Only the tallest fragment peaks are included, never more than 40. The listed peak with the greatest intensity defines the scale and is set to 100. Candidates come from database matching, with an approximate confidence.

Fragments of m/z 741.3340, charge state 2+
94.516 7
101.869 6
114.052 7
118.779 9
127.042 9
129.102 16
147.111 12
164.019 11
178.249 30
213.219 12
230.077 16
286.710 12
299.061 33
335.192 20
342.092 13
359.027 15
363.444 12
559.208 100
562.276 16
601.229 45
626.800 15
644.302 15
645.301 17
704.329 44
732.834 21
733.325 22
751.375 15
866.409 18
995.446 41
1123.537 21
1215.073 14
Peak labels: 147.111 = y1 +K, 335.192 = y3 +ST, 751.375 = y7, 866.409 = y8 +D, 995.446 = y9 +E, 1123.537 = y10 +K, 562.276 = y10²⁺, 626.800 = y11²⁺ +E, 230.077 = b2 +DN, 129.102 = y1-H2O, 342.092 = b3-NH3, 732.834 = prec-NH3²⁺
Proposed peptides: {"DNEKEDTSEVSTK": "99%"}
Calculated mass: 1480.6529 Da; Matched intensity: 35%; Backbone bonds with an ion: 7 of 12; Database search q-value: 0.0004; Order not shown by the fragments: D1-N2, T7-V10, S11-T12

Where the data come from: Digestion protease: trypsin. Fragmentation type: HCD.